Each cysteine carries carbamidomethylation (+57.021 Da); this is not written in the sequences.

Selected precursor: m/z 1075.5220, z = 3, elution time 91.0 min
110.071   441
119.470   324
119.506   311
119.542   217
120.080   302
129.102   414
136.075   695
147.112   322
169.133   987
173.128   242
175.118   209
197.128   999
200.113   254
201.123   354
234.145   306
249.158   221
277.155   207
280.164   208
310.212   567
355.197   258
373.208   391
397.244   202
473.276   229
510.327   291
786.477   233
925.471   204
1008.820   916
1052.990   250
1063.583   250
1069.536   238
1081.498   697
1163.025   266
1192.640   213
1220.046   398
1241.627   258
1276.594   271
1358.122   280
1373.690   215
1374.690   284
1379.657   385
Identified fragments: no assignments
Likeliest peptide: no peptide assigned
Observed mass: 3223.544 Da

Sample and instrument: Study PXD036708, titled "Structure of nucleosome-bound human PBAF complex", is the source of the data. The material is from Homo sapiens. Sample details: strain: Expi293F; material: purified recombinant PBAF complex bound to acetylated nucleosome; treatment: DSS cross-linking with ADP-BeF3. For digestion, trypsin was used. Measured on Q Exactive (HCD).